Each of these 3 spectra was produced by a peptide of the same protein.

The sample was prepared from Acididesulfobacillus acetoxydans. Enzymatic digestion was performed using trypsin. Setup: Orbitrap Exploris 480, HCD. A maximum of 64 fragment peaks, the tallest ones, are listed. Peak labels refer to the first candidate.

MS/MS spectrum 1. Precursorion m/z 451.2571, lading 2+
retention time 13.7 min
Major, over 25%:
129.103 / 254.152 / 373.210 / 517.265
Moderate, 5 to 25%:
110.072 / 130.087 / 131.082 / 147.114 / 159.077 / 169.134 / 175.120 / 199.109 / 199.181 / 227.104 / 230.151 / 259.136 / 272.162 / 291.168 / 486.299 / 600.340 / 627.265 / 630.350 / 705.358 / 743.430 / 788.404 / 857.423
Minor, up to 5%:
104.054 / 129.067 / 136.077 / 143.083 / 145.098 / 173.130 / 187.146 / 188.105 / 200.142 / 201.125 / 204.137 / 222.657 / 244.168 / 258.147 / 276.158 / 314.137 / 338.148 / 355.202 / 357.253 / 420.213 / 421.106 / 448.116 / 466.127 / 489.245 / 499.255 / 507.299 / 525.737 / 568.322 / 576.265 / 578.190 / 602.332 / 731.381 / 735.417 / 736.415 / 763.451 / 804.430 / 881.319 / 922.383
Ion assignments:
517.265	y5
129.103	y1-18
254.152	b3-18
630.350	y6
291.168	y3
147.114	y1
272.162	b3
227.104	PE internal
743.430	y7
159.077	b2
131.082	a2
130.087	y1-17
199.109	PE-28 internal
259.136	y5(2+)
244.168	a3
201.125	SL internal
499.255	y5-18
173.130	SL-28 internal
314.137	PES internal
420.213	y4
204.137	y2
Proposed peptides:
* ASLIPESGK (prob. 99%)

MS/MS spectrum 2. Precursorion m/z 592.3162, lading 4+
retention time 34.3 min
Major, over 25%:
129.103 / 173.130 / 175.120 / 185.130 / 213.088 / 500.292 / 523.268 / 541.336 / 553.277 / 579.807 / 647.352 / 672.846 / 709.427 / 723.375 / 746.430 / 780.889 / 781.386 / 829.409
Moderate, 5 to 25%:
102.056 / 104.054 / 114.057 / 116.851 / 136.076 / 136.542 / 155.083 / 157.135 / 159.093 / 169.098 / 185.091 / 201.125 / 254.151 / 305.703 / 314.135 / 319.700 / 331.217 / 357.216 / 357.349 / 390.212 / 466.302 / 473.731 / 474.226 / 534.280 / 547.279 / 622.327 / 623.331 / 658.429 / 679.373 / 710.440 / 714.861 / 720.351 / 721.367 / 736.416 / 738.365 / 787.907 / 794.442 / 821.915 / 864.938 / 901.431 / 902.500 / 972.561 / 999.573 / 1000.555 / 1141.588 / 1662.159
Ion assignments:
500.292	TWLV internal
829.409	y14(2+)
523.268	y9(2+)
723.375	y12(2+)
579.807	y10(2+)
781.386	y13(2+) isotope
780.889	y13(2+)
746.430	b14(2+)
541.336	b5
672.846	y11(2+)
709.427	b7
553.277	y14(3+)
175.120	y1
473.731	y8(2+)
159.093	W immonium
331.217	y2
357.216	b3
1141.588	y10-17
319.700	b6(2+)
864.938	y15(2+)
314.135	PDT internal
714.861	y12-17(2+)
Proposed peptides:
* LKDLAPAPDTWLVAWGDADRR (prob. 99%)

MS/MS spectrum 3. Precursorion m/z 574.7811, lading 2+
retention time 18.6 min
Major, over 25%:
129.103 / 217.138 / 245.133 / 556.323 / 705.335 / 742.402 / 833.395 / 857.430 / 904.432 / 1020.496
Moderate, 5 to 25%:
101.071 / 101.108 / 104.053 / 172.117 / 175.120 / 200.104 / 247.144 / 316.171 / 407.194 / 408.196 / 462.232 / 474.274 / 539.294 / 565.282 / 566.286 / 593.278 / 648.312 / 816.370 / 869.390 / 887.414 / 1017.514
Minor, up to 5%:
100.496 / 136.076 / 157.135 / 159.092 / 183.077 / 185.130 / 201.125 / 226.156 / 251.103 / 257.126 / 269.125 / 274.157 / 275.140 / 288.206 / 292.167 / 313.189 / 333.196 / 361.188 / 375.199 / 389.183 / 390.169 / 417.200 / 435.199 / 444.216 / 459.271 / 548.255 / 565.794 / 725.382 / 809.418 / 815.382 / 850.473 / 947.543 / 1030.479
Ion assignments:
904.432	y8
217.138	a2
705.335	y6
833.395	y7
245.133	b2
462.232	y4
648.312	y5
104.053	M immonium
175.120	y1
1017.514	y9
316.171	b3
816.370	y7-17
408.196	y7-18(2+)
200.104	AQ internal
101.071	Q immonium
887.414	y8-17
159.092	W immonium
444.216	y4-18
375.199	y3
417.200	y7(2+)
815.382	y7-18
185.130	LA internal
313.189	LAQ internal
157.135	LA-28 internal
257.126	AQG internal
Proposed peptides:
* MLAQGWSAER (prob. 99%)
Likely also present: KYDWPGNIR, charge 2, m/z 574.80; its peaks: y2 288.206, b2 292.167, b3 407.194, y4 459.271, y5 556.323, b4 593.278, y6 742.402, y7 857.430, y8 1020.496

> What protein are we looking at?
Exonuclease (DEACI_1594, A0A8S0W895).

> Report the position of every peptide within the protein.
LKDLAPAPDTWLVAWGDADRR (80-100), MLAQGWSAER (171-180), ASLIPESGK (181-189).

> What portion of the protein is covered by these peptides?
In residues: 40 of 198, or 20%.